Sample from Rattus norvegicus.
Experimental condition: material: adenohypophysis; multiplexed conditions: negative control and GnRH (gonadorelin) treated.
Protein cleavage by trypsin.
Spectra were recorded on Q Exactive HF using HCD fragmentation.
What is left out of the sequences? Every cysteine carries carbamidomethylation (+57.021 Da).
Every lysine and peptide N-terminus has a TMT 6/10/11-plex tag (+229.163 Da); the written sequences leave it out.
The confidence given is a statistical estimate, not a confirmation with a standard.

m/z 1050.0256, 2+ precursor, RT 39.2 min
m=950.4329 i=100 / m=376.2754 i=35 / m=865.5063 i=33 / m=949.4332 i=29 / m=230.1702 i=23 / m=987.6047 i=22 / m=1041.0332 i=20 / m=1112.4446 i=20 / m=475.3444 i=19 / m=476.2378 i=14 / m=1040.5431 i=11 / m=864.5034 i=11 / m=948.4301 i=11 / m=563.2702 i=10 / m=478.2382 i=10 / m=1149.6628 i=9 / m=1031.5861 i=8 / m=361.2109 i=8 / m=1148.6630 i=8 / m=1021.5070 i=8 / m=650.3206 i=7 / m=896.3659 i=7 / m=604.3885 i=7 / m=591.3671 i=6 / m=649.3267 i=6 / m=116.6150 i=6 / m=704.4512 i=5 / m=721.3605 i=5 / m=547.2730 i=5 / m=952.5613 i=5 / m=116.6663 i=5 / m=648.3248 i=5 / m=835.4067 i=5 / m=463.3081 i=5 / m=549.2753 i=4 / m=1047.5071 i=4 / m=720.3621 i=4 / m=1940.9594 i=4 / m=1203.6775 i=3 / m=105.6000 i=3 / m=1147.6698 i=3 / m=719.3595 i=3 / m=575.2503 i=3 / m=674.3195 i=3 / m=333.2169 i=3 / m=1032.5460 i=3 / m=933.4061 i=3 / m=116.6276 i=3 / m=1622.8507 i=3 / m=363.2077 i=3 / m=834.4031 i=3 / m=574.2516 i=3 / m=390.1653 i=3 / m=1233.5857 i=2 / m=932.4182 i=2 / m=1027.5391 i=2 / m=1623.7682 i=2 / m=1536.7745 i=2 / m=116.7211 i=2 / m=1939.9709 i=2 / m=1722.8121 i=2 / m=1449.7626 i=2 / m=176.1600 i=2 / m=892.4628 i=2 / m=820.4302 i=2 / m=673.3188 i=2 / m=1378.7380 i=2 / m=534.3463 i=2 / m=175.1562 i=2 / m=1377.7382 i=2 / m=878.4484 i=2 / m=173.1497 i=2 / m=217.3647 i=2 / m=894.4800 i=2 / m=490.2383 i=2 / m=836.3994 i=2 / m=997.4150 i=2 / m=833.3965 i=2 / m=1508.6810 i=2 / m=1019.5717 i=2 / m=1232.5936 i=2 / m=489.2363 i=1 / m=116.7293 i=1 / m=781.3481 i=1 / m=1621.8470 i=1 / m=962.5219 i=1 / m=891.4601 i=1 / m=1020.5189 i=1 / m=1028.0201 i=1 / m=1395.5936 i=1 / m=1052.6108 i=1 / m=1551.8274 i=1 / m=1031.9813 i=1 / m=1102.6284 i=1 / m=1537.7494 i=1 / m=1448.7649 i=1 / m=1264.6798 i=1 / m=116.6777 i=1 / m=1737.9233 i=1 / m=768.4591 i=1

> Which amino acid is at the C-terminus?
Lysine (K)

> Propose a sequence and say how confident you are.
MSDSMDTDPSVLGASK
Est. probability: 0.98

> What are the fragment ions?
230.1702 (tag ion), 333.2169 (a1), 361.2109 (b1), 376.2754 (y1), 463.3081 (y2), 534.3463 (y3), 563.2702 (b3), 591.3671 (y4), 704.4512 (y5), 781.3481 (b5), 896.3659 (b6), 987.6047 (y8), 997.4150 (b7), 1102.6284 (y9), 1112.4446 (b8), 1203.6775 (y10), 1395.5936 (b11), 1508.6810 (b12), 1536.7745 (y13)

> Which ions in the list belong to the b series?
b1, b3, b5, b6, b7, b8, b11 and b12.